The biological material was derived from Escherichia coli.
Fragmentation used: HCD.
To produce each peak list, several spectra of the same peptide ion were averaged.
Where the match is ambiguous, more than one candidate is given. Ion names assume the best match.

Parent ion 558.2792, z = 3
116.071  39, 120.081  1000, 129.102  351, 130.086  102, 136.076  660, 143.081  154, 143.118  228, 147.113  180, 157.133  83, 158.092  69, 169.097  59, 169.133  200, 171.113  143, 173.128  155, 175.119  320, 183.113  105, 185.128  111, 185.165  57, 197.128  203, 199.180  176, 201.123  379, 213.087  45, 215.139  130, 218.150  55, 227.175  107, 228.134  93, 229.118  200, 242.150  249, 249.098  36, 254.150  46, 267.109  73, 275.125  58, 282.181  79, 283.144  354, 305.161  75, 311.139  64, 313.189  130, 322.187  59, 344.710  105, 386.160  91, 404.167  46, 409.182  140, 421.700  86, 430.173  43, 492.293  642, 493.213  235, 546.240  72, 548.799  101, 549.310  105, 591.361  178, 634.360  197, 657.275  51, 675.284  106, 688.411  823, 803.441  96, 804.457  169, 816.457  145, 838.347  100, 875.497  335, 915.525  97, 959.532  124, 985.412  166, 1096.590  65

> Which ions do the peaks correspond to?
175.119,y1
322.187,y2
492.293,y4
591.361,y5
688.411,y6
344.710,y6++
803.441,y7
959.532,y9
1096.590,y10
548.799,y10++
311.139,b2
386.160,b6++
985.412,b8
493.213,b8++
158.092,y1-NH3
305.161,y2-NH3
283.144,a2
143.118,internal GI-CO
169.133,internal PV-CO
171.113,internal GI
197.128,internal PV
213.087,internal DP
249.098,internal EH-H2O
254.150,internal PVG
267.109,internal EH
275.125,internal HH
404.167,internal EHH
409.182,internal HGVD
430.173,internal YEH
120.081,immonium F
136.076,immonium Y
549.310,y10++ 13C

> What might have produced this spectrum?
- FYEHHGVDPVGIFR - very strong

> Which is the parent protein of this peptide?
Penicillin-binding protein 1A (mrcA, P02918), residues 90 to 103.

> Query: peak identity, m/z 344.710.
The ion y6++ gives the peak at m/z 344.710; it corresponds to the last 6 residues (PVGIFR), charge 2+.

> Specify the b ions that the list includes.
b2, b6 and b8.

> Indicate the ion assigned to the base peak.
That's immonium F at m/z 120.081, in other words the immonium ion of phenylalanine.